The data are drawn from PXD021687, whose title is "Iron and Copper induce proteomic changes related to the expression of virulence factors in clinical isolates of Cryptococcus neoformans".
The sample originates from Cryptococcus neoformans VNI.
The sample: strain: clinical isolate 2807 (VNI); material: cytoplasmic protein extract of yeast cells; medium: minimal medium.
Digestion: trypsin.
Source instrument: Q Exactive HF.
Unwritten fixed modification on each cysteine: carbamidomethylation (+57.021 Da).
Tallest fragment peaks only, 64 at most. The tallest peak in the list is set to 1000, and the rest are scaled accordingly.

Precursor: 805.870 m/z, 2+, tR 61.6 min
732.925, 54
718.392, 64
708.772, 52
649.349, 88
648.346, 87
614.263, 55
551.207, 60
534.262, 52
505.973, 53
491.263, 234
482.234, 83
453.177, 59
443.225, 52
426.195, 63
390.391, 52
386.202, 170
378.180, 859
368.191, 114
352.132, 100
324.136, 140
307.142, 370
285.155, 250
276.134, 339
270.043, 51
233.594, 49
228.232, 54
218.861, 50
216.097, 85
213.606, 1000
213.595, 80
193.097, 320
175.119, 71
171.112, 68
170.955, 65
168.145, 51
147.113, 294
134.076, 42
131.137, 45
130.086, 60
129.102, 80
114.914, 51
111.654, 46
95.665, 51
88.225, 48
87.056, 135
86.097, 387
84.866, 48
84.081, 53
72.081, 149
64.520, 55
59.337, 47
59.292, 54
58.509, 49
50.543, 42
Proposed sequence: IGNTGGMM[+15.9949]DNLIACK
Match probability: 55%
Runners-up: IGNTGGM[+15.9949]MDNLIACK - 45%
Measured neutral mass: 1609.725 Da
Fragment ions, taking the likeliest candidate:
imm K-NH3 84.081
imm L/I 86.097
imm N 87.056
y1-H2O 129.102
y1-NH3 130.086
y1 147.113
b2 171.112
internal NT 216.097
b3 285.155
y2 307.142
b4-H2O 368.191
y3 378.180
b4 386.202
b5-NH3 426.195
b5 443.225
b6-H2O 482.234
y4 491.263
b7-NH3 614.263
y6 718.392